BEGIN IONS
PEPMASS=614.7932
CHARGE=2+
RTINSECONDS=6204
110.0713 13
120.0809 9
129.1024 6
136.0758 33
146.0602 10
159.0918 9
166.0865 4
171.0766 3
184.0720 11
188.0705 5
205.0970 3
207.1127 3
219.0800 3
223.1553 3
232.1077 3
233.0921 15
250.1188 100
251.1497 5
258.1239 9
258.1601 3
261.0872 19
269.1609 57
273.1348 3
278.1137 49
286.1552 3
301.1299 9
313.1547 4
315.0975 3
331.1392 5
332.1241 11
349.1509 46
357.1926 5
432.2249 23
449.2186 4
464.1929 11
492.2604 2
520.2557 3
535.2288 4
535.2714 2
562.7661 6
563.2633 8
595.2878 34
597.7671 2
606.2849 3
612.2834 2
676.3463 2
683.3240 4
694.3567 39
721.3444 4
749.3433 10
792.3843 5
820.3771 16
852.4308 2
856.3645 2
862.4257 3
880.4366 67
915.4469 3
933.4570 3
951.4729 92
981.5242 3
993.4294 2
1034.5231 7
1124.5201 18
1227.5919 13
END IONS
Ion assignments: {"y2": 269.1609, "y3": 432.2249, "y4": 595.2878, "y5": 694.3567, "y6": 880.4366, "y7": 951.4729, "b2": 278.1137, "b3": 349.1509, "b4": 535.2288, "y2-H2O": 251.1497, "b2-NH3": 261.0872, "b3-H2O": 331.1392, "b3-NH3": 332.1241, "a2": 250.1188, "parent-NH3++": 606.2849, "int(AW)": 258.1239, "int(WV-CO)": 258.1601, "int(YH-CO)": 273.1348, "int(WV)": 286.1552, "int(YH)": 301.1299, "int(AWV)": 357.1926, "int(WVY)": 449.2186, "int(YYH)": 464.1929, "int(YAWV)": 520.2557, "int(VYYH)": 563.2633, "int(WVYY)": 612.2834, "H immonium": 110.0713, "Y immonium": 136.0758, "W immonium": 159.0918}
Best candidate: NYAWVYYHL
Match confidence: 99%
Modified residues: none
Chemical formula: C62H77N13O14
Calculated mass: 1227.5713 Da
Mass error: +0.4 ppm
Intensity explained: 77%
Source protein: Interferon-induced protein with tetratricopeptide repeats 3 (IFIT3, O14879)
Location: 99-107
Taxon: Homo sapiens
Measured neutral mass: 1227.572 Da

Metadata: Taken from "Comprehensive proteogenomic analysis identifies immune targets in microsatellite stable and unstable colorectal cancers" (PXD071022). The sample originates from Homo sapiens. Recorded for this sample: material: primary tumor tissue (large intestine); clinical group: colorectal adenocarcinoma; extract: HLA class I peptides (W6/32 immunoprecipitation). Protease treatment was omitted before the peptides were measured. These spectra were measured on Orbitrap Ascend.